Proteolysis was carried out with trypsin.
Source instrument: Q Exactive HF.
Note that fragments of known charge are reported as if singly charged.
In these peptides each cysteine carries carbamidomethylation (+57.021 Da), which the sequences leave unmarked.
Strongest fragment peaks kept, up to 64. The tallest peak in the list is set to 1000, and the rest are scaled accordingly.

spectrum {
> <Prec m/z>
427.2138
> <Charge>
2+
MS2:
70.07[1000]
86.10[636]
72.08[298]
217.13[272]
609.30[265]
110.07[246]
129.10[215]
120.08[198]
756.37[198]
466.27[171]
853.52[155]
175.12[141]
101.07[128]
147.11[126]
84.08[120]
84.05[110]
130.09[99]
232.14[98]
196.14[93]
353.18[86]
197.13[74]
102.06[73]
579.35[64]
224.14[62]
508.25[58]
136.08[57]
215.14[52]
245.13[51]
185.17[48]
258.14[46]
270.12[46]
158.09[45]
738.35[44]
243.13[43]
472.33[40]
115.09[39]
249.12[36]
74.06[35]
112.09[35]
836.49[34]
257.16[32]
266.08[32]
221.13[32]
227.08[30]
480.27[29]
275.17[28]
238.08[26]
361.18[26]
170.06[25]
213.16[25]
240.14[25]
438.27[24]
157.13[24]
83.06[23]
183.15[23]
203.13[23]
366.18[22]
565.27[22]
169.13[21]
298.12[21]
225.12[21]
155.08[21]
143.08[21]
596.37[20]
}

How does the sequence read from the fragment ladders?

The precursor at m/z 427.2138, charge 2+, has a neutral mass of 852.413 Da.

y fragments, read from the C-terminus, starting with one water and one proton (19.018):
y1 175.12: +156.10 = R
y2 232.14: +57.02 = G
y3 361.18: +129.04 = E
y4 508.25: +147.07 = F
y5 609.30: +101.05 = T
y6 756.37: +147.07 = F
Going from the last y ion to the whole peptide (MH+): 97.05 = P

The spectrum matches PFTFEGR, whose calculated mass is 852.413 Da.

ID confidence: confident, 99%
Peak labels: y1 = 175.12; y2 = 232.14; y3 = 361.18; y4 = 508.25; y5 = 609.30; y6 = 756.37; b2 = 245.13; y1-NH3 = 158.09; y6-H2O = 738.35; a2 = 217.13; immonium P = 70.07; immonium T = 74.06; immonium E-H2O = 84.05; immonium E = 102.06; immonium R-NH3 = 112.09; immonium F = 120.08